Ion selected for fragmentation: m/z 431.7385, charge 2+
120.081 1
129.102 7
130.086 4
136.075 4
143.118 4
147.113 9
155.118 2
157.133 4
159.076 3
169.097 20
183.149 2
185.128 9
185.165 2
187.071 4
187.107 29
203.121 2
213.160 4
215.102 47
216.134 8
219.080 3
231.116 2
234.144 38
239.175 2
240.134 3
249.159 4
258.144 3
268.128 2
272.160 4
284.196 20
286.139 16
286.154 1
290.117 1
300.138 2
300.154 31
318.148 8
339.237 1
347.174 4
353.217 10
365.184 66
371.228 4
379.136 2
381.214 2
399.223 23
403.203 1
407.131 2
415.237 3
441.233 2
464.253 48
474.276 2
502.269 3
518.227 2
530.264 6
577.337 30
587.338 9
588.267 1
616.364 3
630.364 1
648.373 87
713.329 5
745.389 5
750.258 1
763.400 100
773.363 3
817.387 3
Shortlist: {"VDALVMSK": "99%"}
Modifications: none; Theoretical neutral mass: 861.4630 Da; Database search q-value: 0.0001; From protein: Poly(ribitol-phosphate) beta-N-acetylglucosaminyltransferase TarS (tarS, A0A0H3JPC6); Protein positions: 290-297; Taxon: Staphylococcus aureus; Residues whose order the peaks leave open: none
Matched peaks: y(7) = 763.400, y(6) = 648.373, y(3) = 365.184, y(4) = 464.253, b(2) = 215.102, y(2) = 234.144, DAL internal = 300.154, y(5) = 577.337, a(2) = 187.107, b(4) = 399.223, ALV internal = 284.196, b(3) = 286.139, AL internal = 185.128, y(1) = 147.113, VMS internal = 318.148, y(2)-H2O = 216.134, y(1)-H2O = 129.102, y(7)-H2O = 745.389, y(3)-H2O = 347.174, DA internal = 187.071, y(1)-NH3 = 130.086, LV internal = 213.160, AL-CO internal = 157.133, a(4) = 371.228, MS internal = 219.080, ALVM internal = 415.237, a(3) = 258.144, DA-CO internal = 159.076, VMS-H2O internal = 300.138, LV-CO internal = 185.165, VM-CO internal = 203.121, b(4)-H2O = 381.214, VM internal = 231.116, b(3)-H2O = 268.128, y(6)-H2O = 630.364

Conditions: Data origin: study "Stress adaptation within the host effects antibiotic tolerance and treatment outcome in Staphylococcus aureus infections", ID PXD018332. Sampled organism(s): Staphylococcus aureus. The sample: extract: insoluble protein fraction, trypsin digest. Digest: trypsin. Measured on Q Exactive.